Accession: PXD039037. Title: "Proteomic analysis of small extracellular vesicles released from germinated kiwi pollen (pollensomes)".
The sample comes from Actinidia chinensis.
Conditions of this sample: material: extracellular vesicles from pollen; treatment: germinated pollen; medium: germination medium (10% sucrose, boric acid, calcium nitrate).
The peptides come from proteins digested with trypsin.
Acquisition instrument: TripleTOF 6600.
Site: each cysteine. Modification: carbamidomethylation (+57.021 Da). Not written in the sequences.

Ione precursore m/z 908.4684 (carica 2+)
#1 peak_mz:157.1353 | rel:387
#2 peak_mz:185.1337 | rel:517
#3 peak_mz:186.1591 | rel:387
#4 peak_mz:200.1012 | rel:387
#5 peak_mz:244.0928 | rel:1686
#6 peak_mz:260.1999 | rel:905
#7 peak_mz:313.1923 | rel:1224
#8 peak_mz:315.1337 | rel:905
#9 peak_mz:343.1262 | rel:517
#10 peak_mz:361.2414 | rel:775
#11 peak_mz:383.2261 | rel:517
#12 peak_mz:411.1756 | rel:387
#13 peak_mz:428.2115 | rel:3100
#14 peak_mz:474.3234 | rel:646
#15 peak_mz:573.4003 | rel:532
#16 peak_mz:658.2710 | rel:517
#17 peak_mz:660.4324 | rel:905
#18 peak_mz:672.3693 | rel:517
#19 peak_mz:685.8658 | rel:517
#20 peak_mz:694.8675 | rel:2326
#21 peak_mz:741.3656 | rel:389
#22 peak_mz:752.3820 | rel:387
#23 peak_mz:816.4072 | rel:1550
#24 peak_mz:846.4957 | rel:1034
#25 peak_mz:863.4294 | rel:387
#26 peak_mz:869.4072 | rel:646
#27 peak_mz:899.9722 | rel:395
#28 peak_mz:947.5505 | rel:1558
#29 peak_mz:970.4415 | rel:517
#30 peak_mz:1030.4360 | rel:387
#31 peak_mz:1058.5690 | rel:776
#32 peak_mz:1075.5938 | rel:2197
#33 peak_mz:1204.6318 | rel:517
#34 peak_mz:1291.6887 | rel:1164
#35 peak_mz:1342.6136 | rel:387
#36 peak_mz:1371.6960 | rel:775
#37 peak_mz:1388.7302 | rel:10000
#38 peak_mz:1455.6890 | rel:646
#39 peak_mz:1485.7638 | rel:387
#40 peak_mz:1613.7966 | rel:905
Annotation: 1388.7302: y13 | 428.2115: b4 | 694.8675: y13^2 | 1075.5938: y10 | 244.0928: internal QD | 947.5505: y9 | 816.4072: y15^2 | 313.1923: b3 | 1291.6887: y12 | 846.4957: y8 | 260.1999: y2 | 660.4324: y6 | 1613.7966: y15-18 | 1058.5690: y10-17 | 361.2414: y3 | 1371.6960: y13-17 | 474.3234: y4 | 869.4072: b8 | 1455.6890: b14 | 573.4003: y5 | 1204.6318: y11 | 685.8658: y13-18^2 | 970.4415: b9 | 899.9722: precursor-17^2 | 157.1353: a2 | 200.1012: internal AQ | 752.3820: y14^2 | 1342.6136: b13 | 1485.7638: y14-18
Likeliest peptide: IAQDPSEQTGESVLTIK
How sure: almost certain, 99%
Modifications: none; Formula: C77H130N20O30; Monoisotopic mass: 1814.9262 Da; Share of listed intensity explained: 87%; Precursor neutral mass: 1814.922 Da; Residues the ladder does not order: I1-A2, G10-E11, I16-K17